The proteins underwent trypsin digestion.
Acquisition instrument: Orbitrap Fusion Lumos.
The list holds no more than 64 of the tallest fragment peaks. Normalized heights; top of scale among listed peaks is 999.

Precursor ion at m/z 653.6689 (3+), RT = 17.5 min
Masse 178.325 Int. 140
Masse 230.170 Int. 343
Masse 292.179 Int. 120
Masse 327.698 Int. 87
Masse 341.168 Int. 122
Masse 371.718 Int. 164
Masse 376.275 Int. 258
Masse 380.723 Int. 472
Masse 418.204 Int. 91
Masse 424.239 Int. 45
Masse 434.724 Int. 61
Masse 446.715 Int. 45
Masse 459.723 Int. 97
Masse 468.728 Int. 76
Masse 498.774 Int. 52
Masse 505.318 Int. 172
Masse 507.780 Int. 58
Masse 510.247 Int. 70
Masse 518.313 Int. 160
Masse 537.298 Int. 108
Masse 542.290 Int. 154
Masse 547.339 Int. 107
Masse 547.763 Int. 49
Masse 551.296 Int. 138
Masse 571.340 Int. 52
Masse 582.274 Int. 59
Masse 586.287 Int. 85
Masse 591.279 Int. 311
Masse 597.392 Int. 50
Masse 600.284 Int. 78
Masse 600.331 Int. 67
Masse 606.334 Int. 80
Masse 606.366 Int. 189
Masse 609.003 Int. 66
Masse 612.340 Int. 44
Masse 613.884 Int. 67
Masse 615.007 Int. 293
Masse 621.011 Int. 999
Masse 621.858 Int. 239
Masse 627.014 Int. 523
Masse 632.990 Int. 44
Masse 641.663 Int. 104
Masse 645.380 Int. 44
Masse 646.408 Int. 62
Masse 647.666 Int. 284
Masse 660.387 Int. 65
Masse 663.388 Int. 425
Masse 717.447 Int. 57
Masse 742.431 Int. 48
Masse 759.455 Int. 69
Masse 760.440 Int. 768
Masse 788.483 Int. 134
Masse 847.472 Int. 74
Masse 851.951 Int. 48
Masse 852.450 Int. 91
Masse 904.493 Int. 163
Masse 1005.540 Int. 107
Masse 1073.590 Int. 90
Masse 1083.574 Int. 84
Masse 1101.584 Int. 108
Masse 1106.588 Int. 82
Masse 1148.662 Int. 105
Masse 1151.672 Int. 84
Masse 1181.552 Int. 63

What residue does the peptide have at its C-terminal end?
K, that is, lysine.

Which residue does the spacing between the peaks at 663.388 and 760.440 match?
A residue mass of 97.053, that of proline (P), matches the observed gap of 97.052.

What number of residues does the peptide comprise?
Residue count: 14.

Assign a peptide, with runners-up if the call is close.
(tmt)-QRS(ph)ATTTGSPGTEK(tmt) (secure)

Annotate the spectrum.
376.28 → y1
505.32 → y2
606.37 → y3
663.39 → y4
760.44 → y5
380.72 → y5 2+
847.47 → y6
424.24 → y6 2+
904.49 → y7
1005.54 → y8
1106.59 → y9
341.17 → b3 2+
600.28 → b9 2+
645.38 → y4-H2O
742.43 → y5-H2O
371.72 → y5-H2O 2+
292.18 → b3-H3PO4 2+
327.70 → b4-H3PO4 2+
418.20 → b5-H2O 2+
468.73 → b6-H2O 2+
507.78 → b8-H3PO4 2+
547.76 → b8-H2O 2+
1101.58 → b9-H3PO4
1181.55 → b9-H2O
551.30 → b9-H3PO4 2+
591.28 → b9-H2O 2+
621.01 → precursor-H3PO4 3+
647.67 → precursor-H2O 3+
230.17 → tag ion

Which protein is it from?
Ral GTPase-activating protein subunit alpha-1 (Ralgapa1, Q6GYP7), residues 731 to 744.

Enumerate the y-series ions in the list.
y1, y2, y3, y4, y5, y6, y7, y8 and y9.

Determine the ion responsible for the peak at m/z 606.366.
The ion y3 gives the peak at m/z 606.366; it corresponds to the last 3 residues (TEK), charge 1+.

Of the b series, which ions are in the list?
b3 and b9.